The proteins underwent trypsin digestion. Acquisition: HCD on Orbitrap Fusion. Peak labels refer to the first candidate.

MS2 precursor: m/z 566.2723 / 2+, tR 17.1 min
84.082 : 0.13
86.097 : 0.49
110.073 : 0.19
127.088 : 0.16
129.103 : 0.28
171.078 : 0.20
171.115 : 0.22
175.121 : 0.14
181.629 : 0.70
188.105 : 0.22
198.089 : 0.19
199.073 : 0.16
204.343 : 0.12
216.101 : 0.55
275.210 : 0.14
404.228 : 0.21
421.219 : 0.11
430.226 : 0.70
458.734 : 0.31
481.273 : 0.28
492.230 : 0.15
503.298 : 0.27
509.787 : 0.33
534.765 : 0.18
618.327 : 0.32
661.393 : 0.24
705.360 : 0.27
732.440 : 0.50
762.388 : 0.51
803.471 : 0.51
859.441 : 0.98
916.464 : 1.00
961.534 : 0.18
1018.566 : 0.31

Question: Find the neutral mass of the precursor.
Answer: By the relation M = (m/z − 1.00728) × 2, M is 1130.530 Da.

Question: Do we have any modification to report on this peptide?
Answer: No modification to report.

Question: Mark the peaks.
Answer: [(175.121, "y_1 +R"), (404.228, "y_3 +TQ"), (503.298, "y_4 +V"), (618.327, "y_5 +D"), (705.360, "y_6 +S"), (762.388, "y_7 +G"), (859.441, "y_8 +P"), (430.226, "y_8^2"), (916.464, "y_9 +G"), (458.734, "y_9^2"), (216.101, "b_2 +NT"), (421.219, "y_8-18^2"), (198.089, "b_2-18"), (199.073, "b_2-17"), (188.105, "a_2")]

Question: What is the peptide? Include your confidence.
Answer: NTGPGSDVTQR
Estimated confidence: 0.99

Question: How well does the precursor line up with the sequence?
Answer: The calculated value is m/z 566.2731, and the resulting error is -1.4 ppm.

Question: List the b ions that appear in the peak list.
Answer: b2.

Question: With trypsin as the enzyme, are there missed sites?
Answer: It has none.